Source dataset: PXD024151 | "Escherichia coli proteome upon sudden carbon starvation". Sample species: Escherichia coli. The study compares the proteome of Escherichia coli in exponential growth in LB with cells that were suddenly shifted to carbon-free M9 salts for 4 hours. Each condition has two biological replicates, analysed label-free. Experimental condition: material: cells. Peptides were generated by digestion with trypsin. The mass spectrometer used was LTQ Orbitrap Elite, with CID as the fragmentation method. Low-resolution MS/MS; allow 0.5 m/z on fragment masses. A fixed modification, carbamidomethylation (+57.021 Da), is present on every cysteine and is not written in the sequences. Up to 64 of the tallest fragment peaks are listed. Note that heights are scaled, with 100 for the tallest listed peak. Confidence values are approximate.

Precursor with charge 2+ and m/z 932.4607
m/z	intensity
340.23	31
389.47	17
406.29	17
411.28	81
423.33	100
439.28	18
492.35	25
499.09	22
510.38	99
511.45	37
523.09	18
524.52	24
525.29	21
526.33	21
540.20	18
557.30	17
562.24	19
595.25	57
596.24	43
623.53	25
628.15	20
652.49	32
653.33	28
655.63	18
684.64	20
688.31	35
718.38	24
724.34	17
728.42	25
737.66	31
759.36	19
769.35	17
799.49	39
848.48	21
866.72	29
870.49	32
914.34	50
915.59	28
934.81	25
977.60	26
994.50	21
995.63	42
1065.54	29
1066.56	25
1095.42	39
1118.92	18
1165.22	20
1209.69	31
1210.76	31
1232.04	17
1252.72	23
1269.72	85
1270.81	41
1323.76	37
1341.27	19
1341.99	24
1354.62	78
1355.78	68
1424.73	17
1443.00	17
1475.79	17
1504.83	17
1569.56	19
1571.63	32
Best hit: (-17.03)-QMPALAGFAEQNISFTR, probability 0.99
PTMs: cyclisation to pyroglutamate on the N-terminus
Chemical formula: C83H126N22O25S
Calculated monoisotopic mass: 1862.8985 Da
Matched intensity: 52%
Cleavages seen: 10 of 16
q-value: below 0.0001
Protein match: Inner membrane protein YejM (yejM, P0AD29)
Order taken from the database: Q1-P3, L5-A6, E10-Q11, F15-R17
Assigned peaks:
mz,ion
340.23,b3
406.29,y3-NH3
411.28,b4
423.33,y3
492.35,y4-H2O
510.38,y4
511.45,y4 iso1
524.52,y9-H2O++ or b5
595.25,b6
623.53,y5
652.49,b7
737.66,y6
799.49,b8
848.48,y7-NH3
870.49,b9
977.60,y8-NH3
994.50,y8
1065.54,y9
1252.72,y11-NH3
1269.72,y11
1270.81,y11 iso1
1354.62,b13
1355.78,b13 iso1
1424.73,b14-NH3